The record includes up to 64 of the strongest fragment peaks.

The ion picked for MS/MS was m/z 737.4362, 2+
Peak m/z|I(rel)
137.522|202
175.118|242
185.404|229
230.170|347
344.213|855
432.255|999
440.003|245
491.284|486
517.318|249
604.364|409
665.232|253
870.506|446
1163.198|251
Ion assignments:
175.118 y_1 +R
432.255 y_4 +AVS
870.506 y_8
344.213 b_1 +[TMT6plex]-N
491.284 b_2 +F
604.364 b_3 +L
230.170 tag ion
Rank 1: [TMT6plex]-NFLPLLDAVSR, probability 99%
Molecular formula: C65[13C]4H113N16[15N]O18 | Precursor error: +1.7 ppm | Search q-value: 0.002 | Measured neutral mass: 1472.858 Da

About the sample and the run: Biological source: Homo sapiens. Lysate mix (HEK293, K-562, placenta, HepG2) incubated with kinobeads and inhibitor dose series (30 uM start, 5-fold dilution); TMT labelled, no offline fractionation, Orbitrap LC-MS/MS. Sample conditions: material: lysate mix of HEK293, K-562, HepG2 cells and placenta; method: kinobeads pull-down, TMT labelled. Digestion protease: trypsin.